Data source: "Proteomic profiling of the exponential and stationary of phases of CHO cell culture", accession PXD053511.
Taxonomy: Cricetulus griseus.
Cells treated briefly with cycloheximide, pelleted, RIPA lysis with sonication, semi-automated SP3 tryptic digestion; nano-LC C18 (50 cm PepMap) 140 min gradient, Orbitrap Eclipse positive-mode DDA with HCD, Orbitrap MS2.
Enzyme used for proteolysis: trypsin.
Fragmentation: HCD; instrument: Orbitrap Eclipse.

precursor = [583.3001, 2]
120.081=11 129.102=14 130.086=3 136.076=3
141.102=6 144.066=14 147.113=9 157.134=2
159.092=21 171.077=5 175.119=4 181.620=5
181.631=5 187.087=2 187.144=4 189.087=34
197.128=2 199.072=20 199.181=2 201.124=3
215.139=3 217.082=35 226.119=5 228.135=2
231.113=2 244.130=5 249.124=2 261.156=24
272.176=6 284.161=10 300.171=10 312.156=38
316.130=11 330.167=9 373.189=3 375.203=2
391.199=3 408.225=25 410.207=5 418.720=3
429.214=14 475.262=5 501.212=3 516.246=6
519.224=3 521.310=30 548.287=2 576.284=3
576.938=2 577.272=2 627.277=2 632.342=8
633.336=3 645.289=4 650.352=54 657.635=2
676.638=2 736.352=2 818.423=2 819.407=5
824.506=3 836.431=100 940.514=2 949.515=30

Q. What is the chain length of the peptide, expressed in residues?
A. Peptide length = 9 residues.

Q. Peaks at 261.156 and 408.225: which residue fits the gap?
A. The residue matching the gap of 147.069 is phenylalanine (F), residue mass 147.068.

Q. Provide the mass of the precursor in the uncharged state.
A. 1164.586 Da, calculated as (m/z − 1.00728) × 2.

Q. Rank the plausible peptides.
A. DTLWELFNK, firm

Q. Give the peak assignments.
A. 120.081 -> Imm-F | 129.102 -> y1-H2O | 130.086 -> y1-NH3 | 147.113 -> y1 | 159.092 -> Imm-W | 187.144 -> TL-CO internal | 189.087 -> a2 | 197.128 -> TL-H2O internal | 199.072 -> b2-H2O | 215.139 -> TL internal | 217.082 -> b2 | 244.130 -> y2-NH3 | 261.156 -> y2 | 272.176 -> LW-CO internal | 300.171 -> LW internal | 312.156 -> b3-H2O | 316.130 -> WE internal | 330.167 -> b3 | 375.203 -> LFN internal | 391.199 -> y3-NH3 | 408.225 -> y3 | 410.207 -> y6-NH3^2+ | 418.720 -> y6^2+ | 429.214 -> LWE internal | 475.262 -> y7^2+ | 516.246 -> b4 | 521.310 -> y4 | 576.284 -> WELF internal | 627.277 -> b5-H2O | 632.342 -> y5-H2O | 645.289 -> b5 | 650.352 -> y5 | 818.423 -> y6-H2O | 819.407 -> y6-NH3 | 836.431 -> y6 | 949.515 -> y7

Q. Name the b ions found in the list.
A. b2, b3, b4 and b5.

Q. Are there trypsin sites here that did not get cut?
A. No, none.

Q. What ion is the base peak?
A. For m/z 836.431, the assignment is y6: the last 6 residues (WELFNK), charge 1+.